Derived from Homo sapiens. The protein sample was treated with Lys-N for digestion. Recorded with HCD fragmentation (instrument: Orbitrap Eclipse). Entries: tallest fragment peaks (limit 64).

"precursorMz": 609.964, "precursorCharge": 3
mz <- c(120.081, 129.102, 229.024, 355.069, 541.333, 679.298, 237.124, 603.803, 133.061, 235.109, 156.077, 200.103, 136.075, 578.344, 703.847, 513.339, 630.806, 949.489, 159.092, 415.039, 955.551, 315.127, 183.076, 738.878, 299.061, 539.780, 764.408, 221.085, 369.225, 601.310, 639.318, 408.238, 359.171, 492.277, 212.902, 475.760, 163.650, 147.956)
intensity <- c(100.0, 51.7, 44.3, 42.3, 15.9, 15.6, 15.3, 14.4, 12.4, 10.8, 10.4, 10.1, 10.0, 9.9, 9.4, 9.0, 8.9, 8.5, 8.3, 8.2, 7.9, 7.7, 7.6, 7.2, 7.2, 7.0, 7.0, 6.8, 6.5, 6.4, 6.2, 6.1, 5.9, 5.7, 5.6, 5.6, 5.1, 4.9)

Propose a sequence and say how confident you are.
KAHAAVWNAQEAQADFA
Confidence in the match: very high
Could also be: none in contention

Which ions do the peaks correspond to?
120.081  F immonium
159.092  W immonium
237.124  y2
315.127  QAD internal
408.238  b4
578.344  b6
603.803  b11^2+
630.806  b12-NH3^2+
639.318  b12^2+
738.878  b14^2+
764.408  b7
949.489  b9

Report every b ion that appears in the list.
b4, b6, b7, b9, b11, b12 and b14.

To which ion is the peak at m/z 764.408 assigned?
What appears at m/z 764.408 is b7, namely the first 7 residues (KAHAAVW), charge 1+.

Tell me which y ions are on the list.
y2.

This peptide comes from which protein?
AH receptor-interacting protein (AIP, O00170), residues 273 to 289.